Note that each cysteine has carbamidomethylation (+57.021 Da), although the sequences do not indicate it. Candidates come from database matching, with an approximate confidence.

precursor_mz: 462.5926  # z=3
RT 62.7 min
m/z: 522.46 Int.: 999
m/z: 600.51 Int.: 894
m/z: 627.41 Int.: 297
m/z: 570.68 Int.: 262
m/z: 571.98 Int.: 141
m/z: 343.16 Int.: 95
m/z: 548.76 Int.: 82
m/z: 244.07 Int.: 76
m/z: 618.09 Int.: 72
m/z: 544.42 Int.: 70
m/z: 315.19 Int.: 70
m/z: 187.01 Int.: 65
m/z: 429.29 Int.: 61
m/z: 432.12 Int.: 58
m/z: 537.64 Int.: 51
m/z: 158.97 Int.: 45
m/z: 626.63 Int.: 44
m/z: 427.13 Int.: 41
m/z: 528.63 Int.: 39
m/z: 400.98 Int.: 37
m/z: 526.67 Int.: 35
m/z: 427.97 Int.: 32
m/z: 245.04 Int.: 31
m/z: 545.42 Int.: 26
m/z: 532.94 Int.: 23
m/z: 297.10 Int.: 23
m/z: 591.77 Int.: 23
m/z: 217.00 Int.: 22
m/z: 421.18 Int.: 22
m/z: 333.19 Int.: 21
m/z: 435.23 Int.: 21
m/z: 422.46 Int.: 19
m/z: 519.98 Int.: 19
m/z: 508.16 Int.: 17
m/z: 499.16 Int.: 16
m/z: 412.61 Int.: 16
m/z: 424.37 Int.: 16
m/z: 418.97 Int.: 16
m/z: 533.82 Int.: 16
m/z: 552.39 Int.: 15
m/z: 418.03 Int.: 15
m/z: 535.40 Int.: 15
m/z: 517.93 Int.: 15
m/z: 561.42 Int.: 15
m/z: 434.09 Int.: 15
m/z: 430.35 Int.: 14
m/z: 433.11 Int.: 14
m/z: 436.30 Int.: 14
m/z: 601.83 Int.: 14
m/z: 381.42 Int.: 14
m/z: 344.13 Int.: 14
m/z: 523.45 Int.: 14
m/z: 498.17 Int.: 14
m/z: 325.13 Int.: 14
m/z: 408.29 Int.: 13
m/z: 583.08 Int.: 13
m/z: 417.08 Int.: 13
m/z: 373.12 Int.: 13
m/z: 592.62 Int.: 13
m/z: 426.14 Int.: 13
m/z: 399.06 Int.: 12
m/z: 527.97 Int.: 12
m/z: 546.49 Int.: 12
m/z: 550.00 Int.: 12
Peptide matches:
1. DAGVLKEQLVKEG 0.99
Modifications: none
Molecular formula: C60H104N16O21
Precursor mass error: -0.2 ppm
Intensity explained: 54%
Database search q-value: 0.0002
Protein: Probable dihydrolipoyllysine-residue succinyltransferase component of 2-oxoglutarate dehydrogenase complex, mitochondrial (kgd2, O94681)
Fragment matches:
ion	m/z
y3	333.19
y9^2	522.46
y10^2	571.98
y11^2	600.51
b3	244.07
b4	343.16
b8^2	421.18
a2	158.97

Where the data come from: Species: Schizosaccharomyces pombe OY26. Recorded for this sample: strain: oy26; material: whole cell lysate; extract: in-gel digest with AspN. The proteins were cleaved with Asp-N. MS instrument: LTQ Orbitrap Elite | fragmentation: CID. Expect fragment mass errors of up to 0.5 m/z.